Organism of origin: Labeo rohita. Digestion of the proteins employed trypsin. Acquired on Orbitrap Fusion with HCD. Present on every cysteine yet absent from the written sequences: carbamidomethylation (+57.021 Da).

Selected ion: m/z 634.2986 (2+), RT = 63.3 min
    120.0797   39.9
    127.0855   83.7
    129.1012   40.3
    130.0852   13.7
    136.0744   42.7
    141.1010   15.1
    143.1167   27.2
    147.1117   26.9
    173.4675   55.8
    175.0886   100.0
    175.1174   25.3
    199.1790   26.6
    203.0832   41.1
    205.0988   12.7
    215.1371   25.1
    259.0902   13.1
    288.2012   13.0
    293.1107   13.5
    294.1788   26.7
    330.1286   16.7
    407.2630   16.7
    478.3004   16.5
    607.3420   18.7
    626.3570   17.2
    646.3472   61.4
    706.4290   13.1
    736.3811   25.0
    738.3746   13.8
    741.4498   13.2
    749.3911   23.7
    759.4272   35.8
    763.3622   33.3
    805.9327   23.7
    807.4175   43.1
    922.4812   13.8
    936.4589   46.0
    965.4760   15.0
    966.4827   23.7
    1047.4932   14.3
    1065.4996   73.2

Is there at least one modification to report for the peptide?
No modification to report.

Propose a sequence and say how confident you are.
AMEEAEEALFK, probability 99%

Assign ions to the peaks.
120.08 (F immonium); 129.10 (y1-H2O); 130.09 (y1-NH3); 147.11 (y1); 175.09 (a2); 203.08 (b2); 259.09 (EE internal); 294.18 (y2); 330.13 (EEA internal); 407.26 (y3); 478.30 (y4); 607.34 (y5); 736.38 (y6); 807.42 (y7); 936.46 (y8); 1047.49 (y9-H2O); 1065.50 (y9)

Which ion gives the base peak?
mz=175.0886; ion=a2; description=the first 2 residues (AM), charge 1+, minus CO

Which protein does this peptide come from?
MICOS complex subunit MIC60 (ROHU_022571, A0A498MV71), residues 777 to 787; it is shared, with other genes numbering 1.

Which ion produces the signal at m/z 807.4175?
The peak at m/z 807.4175 comes from y7, that is, the last 7 residues (AEEALFK), charge 1+.

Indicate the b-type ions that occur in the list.
b2.